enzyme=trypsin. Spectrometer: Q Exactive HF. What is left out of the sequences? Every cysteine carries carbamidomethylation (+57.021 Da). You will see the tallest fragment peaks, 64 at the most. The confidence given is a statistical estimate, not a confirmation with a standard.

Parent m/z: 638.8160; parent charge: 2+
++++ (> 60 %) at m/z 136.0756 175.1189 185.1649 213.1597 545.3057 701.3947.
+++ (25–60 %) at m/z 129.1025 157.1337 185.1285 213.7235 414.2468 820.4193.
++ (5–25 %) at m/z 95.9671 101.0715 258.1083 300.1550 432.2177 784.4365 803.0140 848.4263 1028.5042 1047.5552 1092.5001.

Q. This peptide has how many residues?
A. 11 residues in total.

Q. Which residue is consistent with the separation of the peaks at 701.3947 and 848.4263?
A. Spacing 147.0316 -> methionine (M) with oxidation, residue mass 147.0354.

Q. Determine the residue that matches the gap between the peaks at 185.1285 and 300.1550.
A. The difference is 115.0265, which corresponds to aspartate (D), residue mass 115.0269.

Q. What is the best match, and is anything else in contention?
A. LADEM(+15.99)GVLQER - 99%

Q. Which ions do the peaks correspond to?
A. y(1) +R (175.1189), y(3) +QE (432.2177), y(4) +L (545.3057), y(6) +GV (701.3947), y(7) +M(+15.99) (848.4263), y(9) +DE (1092.5001), b(2) +LA (185.1285), b(3) +D (300.1550), y(7)-CH4SO (784.4365), y(9)-CH4SO (1028.5042), a(2) (157.1337), internal-VL-CO (185.1649), internal-VL (213.1597), internal-QE (258.1083), imm. Q (101.0715)

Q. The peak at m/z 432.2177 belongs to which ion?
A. The peak at m/z 432.2177 comes from y(3), that is, the last 3 residues (QER), charge 1+.

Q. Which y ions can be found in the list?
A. y1, y3, y4, y6, y7 and y9.